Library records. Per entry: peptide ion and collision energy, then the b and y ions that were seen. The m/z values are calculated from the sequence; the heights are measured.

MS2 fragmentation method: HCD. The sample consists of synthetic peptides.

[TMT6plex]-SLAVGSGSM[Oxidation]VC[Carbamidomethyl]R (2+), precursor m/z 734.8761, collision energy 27
Peak: 175.119 / 420 y1
Peak: 317.202 / 520 b1
Peak: 335.150 / 80 y2
Peak: 430.286 / 670 b2
Peak: 434.218 / 80 y3
Peak: 501.323 / 820 b3
Peak: 600.392 / 1000 b4
Peak: 725.307 / 130 y6
Peak: 744.445 / 150 b6
Peak: 801.467 / 100 b7
Peak: 812.339 / 100 y7
Peak: 869.360 / 640 y8
Peak: 888.499 / 100 b8
Peak: 968.429 / 270 y9
Peak: 1035.534 / 100 b9
Peak: 1039.466 / 280 y10
Peak: 1134.603 / 120 b10
Peak: 1152.550 / 110 y11
Peak: 1294.633 / 100 b11

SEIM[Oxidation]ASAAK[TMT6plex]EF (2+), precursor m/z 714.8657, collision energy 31
Peak: 166.086 / 30 y1
Peak: 217.082 / 370 b2
Peak: 330.166 / 260 b3
Peak: 477.201 / 160 b4
Peak: 548.238 / 60 b5
Peak: 550.286 / 40 y8(2+)
Peak: 606.828 / 30 y9(2+)
Peak: 632.326 / 30 b10(2+)
Peak: 635.271 / 30 b6
Peak: 652.387 / 360 y3
Peak: 723.424 / 640 y4
Peak: 794.461 / 610 y5
Peak: 881.493 / 1000 y6
Peak: 952.530 / 960 y7
Peak: 1099.566 / 200 y8

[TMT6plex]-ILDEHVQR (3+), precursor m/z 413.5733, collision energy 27
Peak: 175.119 / 120 y1
Peak: 270.156 / 420 y4(2+)
Peak: 303.178 / 320 y2
Peak: 334.677 / 530 y5(2+)
Peak: 343.254 / 120 b1
Peak: 402.246 / 690 y3
Peak: 419.237 / 320 b5(2+)
Peak: 448.733 / 30 y7(2+)
Peak: 456.338 / 80 b2
Peak: 468.771 / 30 b6(2+)
Peak: 532.801 / 20 b7(2+)
Peak: 539.305 / 140 y4
Peak: 571.365 / 1000 b3
Peak: 668.347 / 30 y5
Peak: 700.408 / 410 b4
Peak: 783.374 / 20 y6
Peak: 837.467 / 30 b5
Peak: 896.458 / 20 y7

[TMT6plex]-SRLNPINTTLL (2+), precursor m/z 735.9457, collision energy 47
Peak: 132.102 / 53 y1
Peak: 245.186 / 120 y2
Peak: 317.202 / 80 b1
Peak: 399.245 / 1000 b5(2+)
Peak: 447.281 / 27 y4
Peak: 455.787 / 427 b6(2+)
Peak: 473.303 / 187 b2
Peak: 512.809 / 760 b7(2+)
Peak: 563.333 / 67 b8(2+)
Peak: 577.848 / 40 y10(2+)
Peak: 586.387 / 80 b3
Peak: 700.430 / 333 b4
Peak: 797.483 / 93 b5
Peak: 910.567 / 53 b6
Peak: 1024.610 / 120 b7
Peak: 1154.689 / 27 y10

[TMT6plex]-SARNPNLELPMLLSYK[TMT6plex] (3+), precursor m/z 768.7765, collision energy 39
Peak: 272.674 / 80 b3(2+)
Peak: 317.202 / 20 b1
Peak: 329.695 / 90 b4(2+)
Peak: 376.276 / 360 y1
Peak: 378.222 / 10 b5(2+)
Peak: 388.239 / 20 b2
Peak: 435.243 / 140 b6(2+)
Peak: 491.785 / 130 b7(2+)
Peak: 492.293 / 60 y6(2+)
Peak: 539.339 / 260 y2
Peak: 540.820 / 20 y7(2+)
Peak: 544.340 / 30 b3
Peak: 556.307 / 1000 b8(2+)
Peak: 612.849 / 390 b9(2+)
Peak: 626.371 / 500 y3
Peak: 658.383 / 30 b4
Peak: 661.375 / 210 b10(2+)
Peak: 661.883 / 130 y9(2+)
Peak: 726.895 / 200 b11(2+)
Peak: 739.455 / 260 y4
Peak: 783.437 / 80 b12(2+)
Peak: 839.979 / 20 b13(2+)
Peak: 869.479 / 20 b6
Peak: 883.495 / 10 b14(2+)
Peak: 982.563 / 20 b7
Peak: 983.580 / 60 y6
Peak: 1080.632 / 140 y7
Peak: 1111.606 / 150 b8
Peak: 1193.717 / 10 y8
Peak: 1224.690 / 50 b9

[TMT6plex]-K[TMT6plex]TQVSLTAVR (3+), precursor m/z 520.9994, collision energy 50
Peak: 175.119 / 1000 y1
Peak: 274.187 / 80 y2
Peak: 294.218 / 90 b1(2+)
Peak: 344.742 / 150 b2(2+)
Peak: 345.224 / 90 y3
Peak: 408.771 / 630 b3(2+)
Peak: 446.272 / 90 y4
Peak: 458.305 / 370 b4(2+)
Peak: 501.821 / 520 b5(2+)
Peak: 558.363 / 90 b6(2+)
Peak: 559.356 / 80 y5
Peak: 587.428 / 60 b1
Peak: 608.887 / 30 b7(2+)
Peak: 646.388 / 160 y6
Peak: 688.476 / 40 b2
Peak: 745.457 / 80 y7
Peak: 816.534 / 80 b3
Peak: 873.515 / 50 y8
Peak: 915.603 / 30 b4
Peak: 974.563 / 120 y9
Peak: 1002.635 / 30 b5

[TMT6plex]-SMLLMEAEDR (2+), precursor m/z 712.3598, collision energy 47
Peak: 175.119 / 1000 y1
Peak: 290.146 / 360 y2
Peak: 317.202 / 550 b1
Peak: 419.188 / 30 y3
Peak: 448.243 / 580 b2
Peak: 490.226 / 160 y4
Peak: 561.327 / 620 b3
Peak: 619.268 / 40 y5
Peak: 674.411 / 400 b4
Peak: 750.309 / 30 y6
Peak: 805.451 / 60 b5
Peak: 863.393 / 30 y7
Peak: 934.494 / 50 b6
Peak: 1107.517 / 20 y9

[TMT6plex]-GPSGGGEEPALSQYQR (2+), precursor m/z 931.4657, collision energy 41
Peak: 175.119 / 660 y1
Peak: 287.192 / 580 b1
Peak: 303.178 / 120 y2
Peak: 384.244 / 50 b2
Peak: 466.241 / 140 y3
Peak: 471.276 / 190 b3
Peak: 528.298 / 160 b4
Peak: 585.319 / 190 b5
Peak: 594.299 / 120 y4
Peak: 642.341 / 280 b6
Peak: 681.331 / 200 y5
Peak: 771.383 / 620 b7
Peak: 794.416 / 80 y6
Peak: 865.453 / 60 y7
Peak: 900.426 / 1000 b8
Peak: 962.505 / 940 y8
Peak: 997.479 / 150 b9
Peak: 1068.516 / 410 b10
Peak: 1091.548 / 210 y9
Peak: 1181.600 / 100 b11
Peak: 1220.591 / 40 y10
Peak: 1268.632 / 50 b12
Peak: 1277.612 / 60 y11
Peak: 1334.634 / 90 y12
Peak: 1391.655 / 100 y13
Peak: 1396.691 / 20 b13
Peak: 1478.687 / 70 y14
Peak: 1575.740 / 70 y15